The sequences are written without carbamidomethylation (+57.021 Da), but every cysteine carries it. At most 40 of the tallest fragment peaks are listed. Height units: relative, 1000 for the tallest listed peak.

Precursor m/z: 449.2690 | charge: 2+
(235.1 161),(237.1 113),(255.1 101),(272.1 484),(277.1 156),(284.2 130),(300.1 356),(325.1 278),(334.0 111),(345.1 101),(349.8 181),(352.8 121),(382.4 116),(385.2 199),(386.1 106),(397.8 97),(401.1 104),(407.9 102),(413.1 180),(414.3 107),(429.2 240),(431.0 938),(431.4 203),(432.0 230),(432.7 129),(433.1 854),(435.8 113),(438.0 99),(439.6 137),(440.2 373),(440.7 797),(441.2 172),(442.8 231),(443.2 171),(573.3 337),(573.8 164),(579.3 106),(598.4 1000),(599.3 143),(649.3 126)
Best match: WINVLPR, 0.50; WLVQVPR, 0.30
Another sequence also explains some of the peaks.
Observed mass: 896.523 Da
Fragment matches (top candidate): {"y3": 385.2, "y5": 598.4, "b2": 300.1, "y2-NH3": 255.1, "y2 or a2": 272.1, "precursor-H2O²⁺": 440.2, "y5 iso1": 599.3}

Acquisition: Origin (species): Mus musculus. The sample was digested using trypsin. Instrument: Orbitrap Eclipse; fragmentation: CID. Fragments were measured at unit resolution, so match them within 0.5 m/z.